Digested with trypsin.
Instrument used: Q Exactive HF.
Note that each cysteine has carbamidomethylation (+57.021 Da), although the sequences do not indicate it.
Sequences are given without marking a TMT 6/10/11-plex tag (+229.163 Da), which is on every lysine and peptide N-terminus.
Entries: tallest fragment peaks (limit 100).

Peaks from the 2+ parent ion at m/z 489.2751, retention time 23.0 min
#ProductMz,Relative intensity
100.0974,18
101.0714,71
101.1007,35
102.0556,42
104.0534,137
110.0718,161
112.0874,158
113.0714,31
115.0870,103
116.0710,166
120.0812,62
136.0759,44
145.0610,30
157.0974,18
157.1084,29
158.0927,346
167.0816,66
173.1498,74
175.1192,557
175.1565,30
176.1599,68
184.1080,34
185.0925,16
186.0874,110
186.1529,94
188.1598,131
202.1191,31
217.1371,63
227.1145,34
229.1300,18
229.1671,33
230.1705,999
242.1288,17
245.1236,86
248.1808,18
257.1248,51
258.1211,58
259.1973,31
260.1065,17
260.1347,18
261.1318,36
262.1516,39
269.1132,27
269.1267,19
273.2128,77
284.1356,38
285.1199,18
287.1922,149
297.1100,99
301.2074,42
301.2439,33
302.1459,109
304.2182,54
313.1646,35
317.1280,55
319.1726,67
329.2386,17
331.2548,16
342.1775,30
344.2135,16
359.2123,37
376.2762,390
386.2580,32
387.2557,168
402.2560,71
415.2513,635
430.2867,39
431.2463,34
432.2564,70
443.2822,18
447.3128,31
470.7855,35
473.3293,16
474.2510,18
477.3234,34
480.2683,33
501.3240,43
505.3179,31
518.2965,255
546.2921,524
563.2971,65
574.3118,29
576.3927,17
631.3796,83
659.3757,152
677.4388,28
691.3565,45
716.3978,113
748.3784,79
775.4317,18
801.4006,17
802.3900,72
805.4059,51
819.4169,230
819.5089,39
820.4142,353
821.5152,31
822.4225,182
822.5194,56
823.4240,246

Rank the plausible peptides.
{"GQMLGSR": "firm"}

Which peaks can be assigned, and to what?
whole tag at 230.1705, b2 at 415.2513, y1 at 175.1192, b3 at 546.2921, y1-NH3 at 158.0927, a3 at 518.2965, a2 at 387.2557, R-NH3 immonium at 112.0874, b4 at 659.3757, b1 at 287.1922, M immonium at 104.0534, b5 at 716.3978, y3-NH3 at 302.1459, y2-NH3 at 245.1236, a4 at 631.3796, Q immonium at 101.0714, y4 at 432.2564, y3 at 319.1726, y5 at 563.2971, y6 at 691.3565, y2 at 262.1516, prec-H2O^2 at 480.2683, a1 at 259.1973, y1-H2O at 157.1084

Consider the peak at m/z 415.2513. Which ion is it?
The ion at m/z 415.2513 is b2, corresponding to the first 2 residues (GQ), charge 1+.